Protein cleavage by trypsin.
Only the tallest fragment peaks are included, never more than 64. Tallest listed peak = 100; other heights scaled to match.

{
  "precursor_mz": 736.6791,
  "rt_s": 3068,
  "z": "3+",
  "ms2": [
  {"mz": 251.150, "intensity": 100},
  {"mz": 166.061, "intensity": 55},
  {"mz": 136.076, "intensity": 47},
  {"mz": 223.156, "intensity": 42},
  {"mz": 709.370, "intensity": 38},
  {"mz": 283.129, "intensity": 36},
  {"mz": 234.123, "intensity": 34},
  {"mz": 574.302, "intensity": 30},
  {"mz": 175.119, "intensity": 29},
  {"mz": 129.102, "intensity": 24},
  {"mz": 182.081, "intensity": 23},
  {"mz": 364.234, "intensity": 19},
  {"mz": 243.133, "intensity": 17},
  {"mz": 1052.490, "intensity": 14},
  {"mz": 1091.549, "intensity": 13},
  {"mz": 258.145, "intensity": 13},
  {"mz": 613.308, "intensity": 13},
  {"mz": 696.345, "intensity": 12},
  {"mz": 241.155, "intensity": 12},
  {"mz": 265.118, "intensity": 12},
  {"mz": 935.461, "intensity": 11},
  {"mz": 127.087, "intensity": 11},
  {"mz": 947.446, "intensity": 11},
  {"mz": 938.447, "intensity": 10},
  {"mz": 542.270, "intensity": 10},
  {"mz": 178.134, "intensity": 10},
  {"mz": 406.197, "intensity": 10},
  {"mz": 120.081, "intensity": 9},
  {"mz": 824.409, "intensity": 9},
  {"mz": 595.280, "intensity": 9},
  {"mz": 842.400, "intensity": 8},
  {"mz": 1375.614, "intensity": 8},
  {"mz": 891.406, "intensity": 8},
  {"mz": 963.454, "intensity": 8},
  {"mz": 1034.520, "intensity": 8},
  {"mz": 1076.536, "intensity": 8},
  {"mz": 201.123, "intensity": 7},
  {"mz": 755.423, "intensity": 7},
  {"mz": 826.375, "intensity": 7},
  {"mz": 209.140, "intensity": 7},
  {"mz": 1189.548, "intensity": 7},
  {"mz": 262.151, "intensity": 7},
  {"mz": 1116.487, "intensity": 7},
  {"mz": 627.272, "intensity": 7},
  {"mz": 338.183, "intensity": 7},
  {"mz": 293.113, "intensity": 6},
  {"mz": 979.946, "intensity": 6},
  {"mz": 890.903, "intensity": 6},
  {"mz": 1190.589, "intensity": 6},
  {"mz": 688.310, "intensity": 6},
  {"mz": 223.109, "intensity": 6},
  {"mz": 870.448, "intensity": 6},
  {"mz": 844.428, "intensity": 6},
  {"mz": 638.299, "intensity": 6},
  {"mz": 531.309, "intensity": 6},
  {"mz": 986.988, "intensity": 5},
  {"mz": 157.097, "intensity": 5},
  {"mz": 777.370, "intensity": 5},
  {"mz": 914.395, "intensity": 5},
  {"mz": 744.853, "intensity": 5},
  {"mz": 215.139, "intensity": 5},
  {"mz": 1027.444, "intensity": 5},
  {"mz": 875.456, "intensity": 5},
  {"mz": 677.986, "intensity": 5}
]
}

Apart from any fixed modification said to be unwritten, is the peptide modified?
Yes, record oxidation on M13.

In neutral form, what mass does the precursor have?
By the relation M = (m/z − 1.00728) × 3, M is 2207.015 Da.

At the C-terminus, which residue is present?
Arginine (R).

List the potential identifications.
  IHIEYLGEHNNQM(ox)AGFYR | firm, 99%

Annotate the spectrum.
120.081 -> immonium F; 136.076 -> immonium Y; 175.119 -> y1; 223.156 -> a2; 251.150 -> b2; 338.183 -> y2; 364.234 -> b3; 406.197 -> internal-IEY; 542.270 -> y4; 595.280 -> b10-17^2; 613.308 -> y5; 627.272 -> y10^2; 696.345 -> y6-64; 824.409 -> y7-64; 914.395 -> y15-17^2; 938.447 -> y8-64; 1052.490 -> y9-64; 1116.487 -> y9; 1189.548 -> y10-64; 1375.614 -> y12-64

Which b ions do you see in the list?
b2 and b3.

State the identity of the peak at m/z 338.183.
m/z: 338.183 | Ion: y2 | Description: the last 2 residues (YR), charge 1+

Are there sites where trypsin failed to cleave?
None.

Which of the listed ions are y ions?
y1, y2, y4, y5, y9 and y10.